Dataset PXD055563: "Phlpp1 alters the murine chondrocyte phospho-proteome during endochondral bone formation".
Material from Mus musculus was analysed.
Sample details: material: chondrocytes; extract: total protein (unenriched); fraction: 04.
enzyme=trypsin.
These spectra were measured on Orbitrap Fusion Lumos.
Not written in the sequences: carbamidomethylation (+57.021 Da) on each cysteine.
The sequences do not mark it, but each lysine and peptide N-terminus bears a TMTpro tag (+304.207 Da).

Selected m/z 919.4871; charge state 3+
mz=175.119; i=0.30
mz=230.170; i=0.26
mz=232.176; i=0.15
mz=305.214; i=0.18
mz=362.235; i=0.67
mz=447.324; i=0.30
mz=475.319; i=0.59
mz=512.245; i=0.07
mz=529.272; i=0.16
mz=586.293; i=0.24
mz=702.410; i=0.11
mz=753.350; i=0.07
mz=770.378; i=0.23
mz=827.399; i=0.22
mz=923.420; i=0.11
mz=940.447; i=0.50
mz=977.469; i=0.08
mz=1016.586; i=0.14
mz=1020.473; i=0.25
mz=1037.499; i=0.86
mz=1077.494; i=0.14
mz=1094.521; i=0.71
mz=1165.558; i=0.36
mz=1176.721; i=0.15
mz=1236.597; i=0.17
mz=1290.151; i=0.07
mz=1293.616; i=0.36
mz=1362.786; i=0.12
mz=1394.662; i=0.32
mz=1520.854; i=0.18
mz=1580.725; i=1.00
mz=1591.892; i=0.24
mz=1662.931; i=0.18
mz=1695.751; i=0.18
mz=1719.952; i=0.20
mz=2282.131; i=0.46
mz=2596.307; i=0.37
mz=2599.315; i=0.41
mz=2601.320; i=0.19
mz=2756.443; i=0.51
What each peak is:
  175.12 y1 +R
  529.27 y5
  586.29 y6 +G
  770.38 y8 +PS
  827.40 y9 +G
  940.45 y10 +P(ox)
  1037.50 y11 +P
  1094.52 y12 +G
  1165.56 y13 +A
  1236.60 y14 +A
  1293.62 y15 +G
  1394.66 y16 +T
  1580.73 y18 +GE
  1695.75 y19 +D
  2282.13 y22 +PGK
  362.24 b1 +G
  475.32 b2 +L
  1176.72 b6
  1362.79 b8 +GE
  1520.85 b10 +TG
  1591.89 b11 +A
  1662.93 b12 +A
  1719.95 b13 +G
  512.25 y5-NH3
  753.35 y8-NH3
  923.42 y10-NH3
  1020.47 y11-NH3
  1077.49 y12-NH3
  447.32 a2
  2756.44 p
  702.41 int PGKD
  305.21 whole tag
Rank 1: GLPGKDGETGAAGPP(ox)GPSGPAGER
Reliability: 0.90
Runners-up: none
Elemental formula: C105[13C]14H192N30[15N]4O40 | Calculated monoisotopic mass: 2755.4386 Da | Error: +0.3 ppm | Matched intensity: 86% | Bond coverage: 16 of 23 | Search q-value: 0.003 | Source protein: Collagen alpha-1(II) chain (Col2a1, P28481)